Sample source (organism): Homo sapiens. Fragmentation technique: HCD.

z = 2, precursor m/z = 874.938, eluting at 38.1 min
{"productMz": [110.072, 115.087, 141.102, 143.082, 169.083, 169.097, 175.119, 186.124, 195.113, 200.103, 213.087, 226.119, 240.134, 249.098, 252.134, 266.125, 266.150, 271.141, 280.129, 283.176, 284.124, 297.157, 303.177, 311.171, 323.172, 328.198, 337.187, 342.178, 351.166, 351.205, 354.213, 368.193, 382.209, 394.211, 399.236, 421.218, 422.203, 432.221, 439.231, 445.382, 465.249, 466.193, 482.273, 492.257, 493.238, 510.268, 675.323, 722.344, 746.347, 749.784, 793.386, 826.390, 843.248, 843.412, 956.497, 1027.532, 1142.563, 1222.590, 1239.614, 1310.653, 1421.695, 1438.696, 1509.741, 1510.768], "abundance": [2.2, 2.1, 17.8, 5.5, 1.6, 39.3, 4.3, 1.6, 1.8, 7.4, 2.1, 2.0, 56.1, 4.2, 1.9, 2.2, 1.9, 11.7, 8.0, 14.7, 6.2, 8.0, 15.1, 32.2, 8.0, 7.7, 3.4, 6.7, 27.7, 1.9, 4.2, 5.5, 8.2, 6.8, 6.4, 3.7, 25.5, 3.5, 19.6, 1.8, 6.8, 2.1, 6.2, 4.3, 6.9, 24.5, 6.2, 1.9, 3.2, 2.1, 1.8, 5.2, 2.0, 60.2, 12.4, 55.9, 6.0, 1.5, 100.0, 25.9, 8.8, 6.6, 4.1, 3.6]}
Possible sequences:
1) PAAAQAPDALPAGWEQR, 99%
Modified residues: none
Monoisotopic mass: 1747.8642 Da
Bonds covered: 13 of 16
Residues the ladder does not order: P1-A2, P11-A12, G13-W14
Marked peaks: y1 = 175.119; y2 = 303.177; y3 = 432.221; y5 = 675.323; y7 = 843.412; y8 = 956.497; y9 = 1027.532; y10 = 1142.563; y11 = 1239.614; y12 = 1310.653; y13 = 1438.696; y14 = 1509.741; b2 = 169.097; b3 = 240.134; b4 = 311.171; b5 = 439.231; b6 = 510.268; b8 = 722.344; b9 = 793.386; y7-17 = 826.390; y11-17 = 1222.590; b5-18 = 421.218; b5-17 = 422.203; b6-18 = 492.257; b6-17 = 493.238; a2 = 141.102; a4 = 283.176; a6 = 482.273; AA-28 internal = 115.087; AA internal = 143.082; AQ internal = 200.103; PD internal = 213.087; PAG internal = 226.119; AAQ internal = 271.141; APD internal = 284.124; QAP internal = 297.157; AAAQ internal = 342.178; AQAP internal = 368.193